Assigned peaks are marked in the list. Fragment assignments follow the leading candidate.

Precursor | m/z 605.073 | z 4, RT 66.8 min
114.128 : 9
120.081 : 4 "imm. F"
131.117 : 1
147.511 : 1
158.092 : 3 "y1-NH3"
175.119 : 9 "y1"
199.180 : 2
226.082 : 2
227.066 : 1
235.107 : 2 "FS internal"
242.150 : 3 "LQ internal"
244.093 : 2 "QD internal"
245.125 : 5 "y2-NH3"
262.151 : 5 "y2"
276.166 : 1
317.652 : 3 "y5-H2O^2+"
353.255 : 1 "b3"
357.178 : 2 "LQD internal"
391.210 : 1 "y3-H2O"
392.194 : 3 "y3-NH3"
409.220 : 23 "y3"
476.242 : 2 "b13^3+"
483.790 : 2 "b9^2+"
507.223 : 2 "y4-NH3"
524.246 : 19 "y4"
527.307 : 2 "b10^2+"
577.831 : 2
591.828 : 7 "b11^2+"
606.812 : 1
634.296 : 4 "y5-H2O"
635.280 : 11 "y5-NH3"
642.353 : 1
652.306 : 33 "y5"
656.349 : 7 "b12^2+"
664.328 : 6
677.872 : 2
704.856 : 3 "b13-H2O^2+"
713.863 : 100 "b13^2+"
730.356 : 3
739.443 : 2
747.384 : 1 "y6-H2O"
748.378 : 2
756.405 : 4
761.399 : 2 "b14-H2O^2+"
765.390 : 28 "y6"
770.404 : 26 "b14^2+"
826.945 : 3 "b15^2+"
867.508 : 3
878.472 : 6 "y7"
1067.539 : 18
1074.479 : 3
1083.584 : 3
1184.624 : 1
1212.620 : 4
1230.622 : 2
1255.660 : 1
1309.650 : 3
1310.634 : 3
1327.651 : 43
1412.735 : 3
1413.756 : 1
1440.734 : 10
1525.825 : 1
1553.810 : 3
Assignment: (+28.03)-APK(+28.03)GGSK(+28.03)QQSEEDLLLQDFSR [90%]
Modifications: dimethylation on the N-terminus, dimethylation on K3 and dimethylation on K7
Formula: C105H173N29O36
Calculated monoisotopic mass: 2416.2598 Da
Intensity explained: 69%
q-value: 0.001
Protein's organism: Mus musculus
Residues the ladder does not order: A1-K3, G4-Q9

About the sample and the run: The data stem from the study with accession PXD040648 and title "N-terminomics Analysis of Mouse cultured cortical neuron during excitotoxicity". Taxon: Mus musculus. Recorded for this sample: strain: C57BL/6; material: primary cortical neurons (embryonic, 7 days in vitro); medium: neurobasal medium with B27; extract: N-terminal peptide enrichment (TAILS); fraction: fraction 2. Protease used: trypsin. Data were collected with HCD fragmentation on LTQ Orbitrap.